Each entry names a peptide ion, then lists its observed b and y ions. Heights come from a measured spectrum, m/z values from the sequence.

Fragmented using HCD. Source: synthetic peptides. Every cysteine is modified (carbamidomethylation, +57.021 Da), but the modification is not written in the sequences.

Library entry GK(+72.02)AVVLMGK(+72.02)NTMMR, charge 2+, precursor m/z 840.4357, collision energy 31
175.119[14][y1]  258.145[65][b2]  306.159[6][y2]  329.182[100][b3]
428.250[33][b4]  437.200[3][y3]  455.218[1][y7^2]  520.738[1][y8^2]
527.319[9][b5]  538.248[6][y4]  577.280[1][y9^2]  626.814[1][y10^2]
640.403[7][b6]  652.291[12][y5]  771.443[2][b7]  828.465[1][b8]
852.407[8][y6]  909.428[60][y7]  1040.469[45][y8]  1142.624[1][b10]
1153.553[67][y9]  1243.672[1][b11]  1252.621[52][y10]  1351.689[15][y11]
1374.712[1][b12]  1422.727[17][y12]

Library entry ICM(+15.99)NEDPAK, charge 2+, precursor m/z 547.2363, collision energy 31
147.113[42][y1]  218.150[17][y2]  315.203[100][y3]  410.679[3][y7^2]
430.230[12][y4]  559.272[5][y5]  673.315[20][y6]  820.351[45][y7]

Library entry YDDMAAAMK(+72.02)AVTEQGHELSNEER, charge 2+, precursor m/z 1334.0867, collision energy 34
175.119[24][y1]  279.098[8][b2]  304.162[26][y2]  394.124[62][b3]
433.204[9][y3]  525.165[6][b4]  547.247[9][y4]  596.202[15][b5]
634.279[34][y5]  667.239[24][b6]  738.276[27][b7]  747.363[42][y6]
869.317[5][b8]  876.406[31][y7]  1013.465[17][y8]  1036.489[8][y18^2]
1069.433[7][b9]  1070.486[45][y9]  1137.528[6][y20^2]  1182.510[9][b21^2]
1198.545[32][y10]  1327.587[40][y11]  1428.635[100][y12]  1527.703[55][y13]
1598.740[74][y14]  1798.857[29][y15]  1929.897[15][y16]

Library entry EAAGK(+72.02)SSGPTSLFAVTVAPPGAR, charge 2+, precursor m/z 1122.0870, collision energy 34
175.119[15][y1]  201.087[5][b2]  246.156[4][y2]  272.124[2][b3]
400.230[9][y4]  497.283[100][y5]  529.262[6][b5]  568.320[43][y6]
667.389[11][y7]  768.436[37][y8]  867.505[16][y9]  938.542[21][y10]
1085.610[28][y11]  1198.694[13][y12]  1285.726[9][y13]  1386.774[3][y14]
1483.827[26][y15]  1540.848[23][y16]  1627.880[22][y17]  1714.912[25][y18]

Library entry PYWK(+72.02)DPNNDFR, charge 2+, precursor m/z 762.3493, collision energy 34
175.119[26][y1]  261.123[38][b2]  322.187[50][y2]  447.203[10][b3]
762.346[100][b5]  762.353[100][y6]  877.380[24][y7]  1077.496[13][y8]
1263.575[13][y9]